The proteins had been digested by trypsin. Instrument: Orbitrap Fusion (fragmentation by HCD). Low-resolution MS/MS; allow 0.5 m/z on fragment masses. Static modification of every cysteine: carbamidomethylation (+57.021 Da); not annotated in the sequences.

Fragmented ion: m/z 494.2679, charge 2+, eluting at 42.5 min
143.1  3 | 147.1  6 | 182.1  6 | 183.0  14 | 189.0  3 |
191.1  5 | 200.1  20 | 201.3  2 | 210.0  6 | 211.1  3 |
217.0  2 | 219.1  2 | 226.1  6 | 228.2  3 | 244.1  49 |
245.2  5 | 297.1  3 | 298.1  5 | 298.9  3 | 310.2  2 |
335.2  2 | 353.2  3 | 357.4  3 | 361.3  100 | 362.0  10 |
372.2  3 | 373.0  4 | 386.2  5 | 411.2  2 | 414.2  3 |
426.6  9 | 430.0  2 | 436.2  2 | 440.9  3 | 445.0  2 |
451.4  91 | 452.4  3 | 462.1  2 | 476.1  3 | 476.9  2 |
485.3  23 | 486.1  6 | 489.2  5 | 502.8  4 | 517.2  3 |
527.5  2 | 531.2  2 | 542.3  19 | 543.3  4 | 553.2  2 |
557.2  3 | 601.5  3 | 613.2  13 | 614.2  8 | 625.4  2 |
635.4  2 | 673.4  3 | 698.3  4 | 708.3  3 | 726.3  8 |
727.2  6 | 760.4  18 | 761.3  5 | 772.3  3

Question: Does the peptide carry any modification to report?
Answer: None to report.

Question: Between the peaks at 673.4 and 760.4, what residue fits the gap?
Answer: Measured gap 87.0 versus residue mass 87.0: a match to serine (S).

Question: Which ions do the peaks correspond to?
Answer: 147.1 -> y_1 | 200.1 -> a_2 | 210.0 -> b_2-H2O | 226.1 -> y_2-H2O | 228.2 -> b_2 | 244.1 -> y_2 | 297.1 -> b_3-H2O | 298.1 -> b_3-NH3 | 414.2 -> y_4 | 485.3 -> y_5 | 542.3 -> y_6 | 543.3 -> y_6 13C | 557.2 -> b_6-NH3 | 613.2 -> b_7-H2O | 673.4 -> y_7 | 726.3 -> b_8-H2O | 760.4 -> y_8 | 761.3 -> y_8 13C

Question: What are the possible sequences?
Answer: QVSMGAGIPK (confident, 99%)

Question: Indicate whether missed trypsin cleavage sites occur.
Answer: No site was missed.